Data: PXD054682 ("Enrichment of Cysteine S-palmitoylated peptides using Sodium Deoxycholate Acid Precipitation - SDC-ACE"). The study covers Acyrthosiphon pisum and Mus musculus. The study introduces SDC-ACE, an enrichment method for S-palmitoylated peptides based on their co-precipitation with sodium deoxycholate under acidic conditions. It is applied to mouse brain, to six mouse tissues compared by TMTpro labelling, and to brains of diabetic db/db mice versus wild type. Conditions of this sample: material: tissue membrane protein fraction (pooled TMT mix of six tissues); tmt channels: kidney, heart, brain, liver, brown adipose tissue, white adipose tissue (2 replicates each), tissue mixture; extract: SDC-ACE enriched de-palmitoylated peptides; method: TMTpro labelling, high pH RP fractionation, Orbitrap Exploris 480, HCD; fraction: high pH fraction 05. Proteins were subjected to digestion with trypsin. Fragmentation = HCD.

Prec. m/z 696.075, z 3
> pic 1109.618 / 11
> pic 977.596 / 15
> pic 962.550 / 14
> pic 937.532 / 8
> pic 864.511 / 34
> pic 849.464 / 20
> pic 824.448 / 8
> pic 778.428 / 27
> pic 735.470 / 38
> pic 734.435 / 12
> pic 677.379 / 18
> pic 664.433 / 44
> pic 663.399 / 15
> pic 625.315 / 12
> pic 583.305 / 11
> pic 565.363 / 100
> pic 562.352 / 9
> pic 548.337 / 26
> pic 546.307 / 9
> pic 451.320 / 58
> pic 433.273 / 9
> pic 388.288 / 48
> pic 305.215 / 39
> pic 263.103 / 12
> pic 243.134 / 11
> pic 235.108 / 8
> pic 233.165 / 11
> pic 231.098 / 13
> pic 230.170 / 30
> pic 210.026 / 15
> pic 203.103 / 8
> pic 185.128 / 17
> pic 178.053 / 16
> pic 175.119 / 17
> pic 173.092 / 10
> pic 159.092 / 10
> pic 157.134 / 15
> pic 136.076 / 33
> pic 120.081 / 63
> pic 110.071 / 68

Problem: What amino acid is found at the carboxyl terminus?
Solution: Lysine, i.e. K.

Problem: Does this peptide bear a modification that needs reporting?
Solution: Yes. Present: a TMTpro tag on K5 and a TMTpro tag on K13.

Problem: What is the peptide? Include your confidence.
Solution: IATEK(tmtpro)DFLEAVNK(tmtpro), probability 0.99

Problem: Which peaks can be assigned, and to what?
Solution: 120.081 imm F, 157.134 a2, 173.092 internal AT, 185.128 b2, 203.103 internal TE-CO, 231.098 internal TE, 235.108 internal DF-CO, 243.134 internal LE, 263.103 internal DF, 305.215 cleaved tag, 451.320 y1, 546.307 b7-H2O(2+), 548.337 y2-NH3, 562.352 internal EK(tmtpro), 565.363 y2, 663.399 internal TEK(tmtpro), 664.433 y3, 677.379 internal EK(tmtpro)D, 734.435 internal ATEK(tmtpro), 735.470 y4, 778.428 internal TEK(tmtpro)D, 824.448 internal EK(tmtpro)DF, 864.511 y5, 962.550 b6, 977.596 y6, 1109.618 b7

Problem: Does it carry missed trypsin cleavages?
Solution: After K5; 1 in total.

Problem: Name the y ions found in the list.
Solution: y1, y2, y3, y4, y5 and y6.

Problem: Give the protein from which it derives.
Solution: 26S proteasome regulatory subunit 7 (Psmc2, P46471, Mus musculus), residues 403 to 415.